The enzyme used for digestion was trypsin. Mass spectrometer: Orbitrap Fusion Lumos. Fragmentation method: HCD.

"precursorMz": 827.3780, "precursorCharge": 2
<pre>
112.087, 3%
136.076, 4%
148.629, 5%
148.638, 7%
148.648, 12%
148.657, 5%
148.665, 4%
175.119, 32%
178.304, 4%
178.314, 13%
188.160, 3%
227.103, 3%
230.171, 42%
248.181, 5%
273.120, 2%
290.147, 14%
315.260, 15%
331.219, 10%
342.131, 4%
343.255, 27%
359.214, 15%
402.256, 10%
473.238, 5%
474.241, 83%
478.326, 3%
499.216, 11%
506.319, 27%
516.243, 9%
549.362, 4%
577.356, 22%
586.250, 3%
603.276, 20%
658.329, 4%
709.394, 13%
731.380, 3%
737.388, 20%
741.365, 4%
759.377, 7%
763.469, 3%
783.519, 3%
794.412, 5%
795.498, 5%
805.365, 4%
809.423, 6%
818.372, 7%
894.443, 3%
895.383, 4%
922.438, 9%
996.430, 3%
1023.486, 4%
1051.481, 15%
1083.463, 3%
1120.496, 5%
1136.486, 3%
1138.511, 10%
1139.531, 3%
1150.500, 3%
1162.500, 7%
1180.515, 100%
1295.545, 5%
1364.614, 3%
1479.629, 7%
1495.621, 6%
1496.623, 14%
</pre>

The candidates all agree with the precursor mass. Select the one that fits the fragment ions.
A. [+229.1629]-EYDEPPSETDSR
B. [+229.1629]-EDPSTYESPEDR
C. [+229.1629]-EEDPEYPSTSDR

(B)

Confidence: 0.99
Assigned peaks:
1180.515 y10
474.241 b2
230.171 intact tag
175.119 y1
603.276 y5
1051.481 b7
359.214 b1
290.147 y2
499.216 y4-NH3
1138.511 b8
331.219 a1
516.243 y4
922.438 b6
1479.629 b11
818.372 prec-H2O^2+
759.377 b5
1162.500 y10-H2O
1120.496 b8-H2O
1295.545 y11
895.383 y7
136.076 imm. Y
1023.486 a7
658.329 b4
741.365 b5-H2O
342.131 internal PED
1364.614 b10
227.103 internal PE
586.250 y5-NH3
112.087 imm. R-NH3
894.443 a6
996.430 y8
1083.463 y9
731.380 a5
273.120 y2-NH3